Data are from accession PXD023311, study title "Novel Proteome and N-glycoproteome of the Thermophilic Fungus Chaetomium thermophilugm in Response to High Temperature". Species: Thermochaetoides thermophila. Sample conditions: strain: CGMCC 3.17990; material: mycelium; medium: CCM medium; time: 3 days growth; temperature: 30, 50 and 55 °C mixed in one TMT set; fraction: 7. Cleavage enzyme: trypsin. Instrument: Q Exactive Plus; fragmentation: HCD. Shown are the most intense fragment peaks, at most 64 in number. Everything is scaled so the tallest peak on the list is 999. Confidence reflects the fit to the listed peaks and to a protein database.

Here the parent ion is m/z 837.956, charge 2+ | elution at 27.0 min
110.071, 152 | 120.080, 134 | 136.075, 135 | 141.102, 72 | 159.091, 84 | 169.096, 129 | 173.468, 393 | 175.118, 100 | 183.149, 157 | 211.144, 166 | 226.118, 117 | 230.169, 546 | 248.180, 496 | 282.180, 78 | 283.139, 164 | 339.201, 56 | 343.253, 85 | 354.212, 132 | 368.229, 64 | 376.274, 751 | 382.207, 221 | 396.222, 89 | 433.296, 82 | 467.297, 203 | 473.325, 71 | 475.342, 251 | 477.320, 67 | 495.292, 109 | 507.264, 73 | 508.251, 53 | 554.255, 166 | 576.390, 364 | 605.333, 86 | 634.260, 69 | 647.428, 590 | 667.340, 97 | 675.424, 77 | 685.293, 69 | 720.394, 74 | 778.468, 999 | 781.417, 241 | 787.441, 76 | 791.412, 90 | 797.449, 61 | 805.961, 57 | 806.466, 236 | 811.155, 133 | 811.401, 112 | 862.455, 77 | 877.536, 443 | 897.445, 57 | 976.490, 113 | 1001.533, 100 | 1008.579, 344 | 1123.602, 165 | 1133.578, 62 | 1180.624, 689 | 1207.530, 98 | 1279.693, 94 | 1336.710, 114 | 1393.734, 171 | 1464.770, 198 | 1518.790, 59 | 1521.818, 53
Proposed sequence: LPAGGVGDMVMATVK(tmt)
Reliability: firm
Modified residues: a TMT 6/10/11-plex tag on K15
Explained intensity: 66%
Bonds covered: 14 of 14
Protein: 60S ribosomal protein l23-like protein (CTHT_0074440, G0SI44)
Organism: Chaetomium thermophilum
Neutral mass: 1673.897 Da
Assigned peaks: y1 = 376.274, y2 = 475.342, y3 = 576.390, y4 = 647.428, y5 = 778.468, y6 = 877.536, y7 = 1008.579, y8 = 1123.602, y9 = 1180.624, y10 = 1279.693, y11 = 1336.710, y12 = 1393.734, y13 = 1464.770, y14²⁺ = 781.417, b2 = 211.144, b3 = 282.180, b4 = 339.201, b5 = 396.222, b6 = 495.292, b8 = 667.340, b10 = 897.445, a2 = 183.149, a5 = 368.229, a6 = 467.297, int. PA-CO = 141.102, int. PA = 169.096, int. PAG = 226.118, int. PAGG = 283.139, int. PAGGV = 382.207, cleaved tag = 230.169